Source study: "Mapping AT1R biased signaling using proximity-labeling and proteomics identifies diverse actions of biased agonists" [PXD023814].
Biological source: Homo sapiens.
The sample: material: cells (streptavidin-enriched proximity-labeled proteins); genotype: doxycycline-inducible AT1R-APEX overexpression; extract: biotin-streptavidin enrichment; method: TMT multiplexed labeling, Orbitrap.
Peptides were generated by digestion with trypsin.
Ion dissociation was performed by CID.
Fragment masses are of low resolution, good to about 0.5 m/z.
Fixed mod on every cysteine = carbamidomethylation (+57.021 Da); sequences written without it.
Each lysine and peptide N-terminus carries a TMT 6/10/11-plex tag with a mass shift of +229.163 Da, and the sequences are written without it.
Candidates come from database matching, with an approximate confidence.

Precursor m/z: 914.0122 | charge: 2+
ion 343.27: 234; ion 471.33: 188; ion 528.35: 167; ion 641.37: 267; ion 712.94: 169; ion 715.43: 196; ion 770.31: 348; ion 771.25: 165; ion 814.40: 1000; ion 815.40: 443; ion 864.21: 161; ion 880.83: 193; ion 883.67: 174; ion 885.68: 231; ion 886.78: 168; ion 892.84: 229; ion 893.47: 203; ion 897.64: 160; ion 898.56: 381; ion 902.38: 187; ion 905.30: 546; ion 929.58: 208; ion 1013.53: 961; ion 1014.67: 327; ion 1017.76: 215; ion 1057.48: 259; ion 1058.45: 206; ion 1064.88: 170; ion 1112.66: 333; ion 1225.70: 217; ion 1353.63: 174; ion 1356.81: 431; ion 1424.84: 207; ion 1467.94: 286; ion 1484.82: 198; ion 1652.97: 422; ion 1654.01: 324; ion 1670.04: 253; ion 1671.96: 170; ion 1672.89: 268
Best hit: LQGLEQDVLQAIDR
Confidence: secure, 99%
Mods: only the fixed ones | Mass error: -0.1 ppm | Share of listed intensity explained: 72% | Cleavages seen: 12 of 13 | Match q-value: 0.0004 | Species: Homo sapiens
Fragment annotation:
814.40: y7
1013.53: b7
905.30: p-18^2+
815.40: y7 iso1
1356.81: y12
1652.97: b13
898.56: b6
770.31: b5
1112.66: b8
1014.67: b7 iso1
1654.01: b13 iso1
641.37: b4
1057.48: y9
343.27: b1
1225.70: b9
929.58: y8
1424.84: b11
1058.45: y9 iso1
1484.82: y13
715.43: y6
471.33: b2
1353.63: b10
528.35: b3
771.25: b5 iso1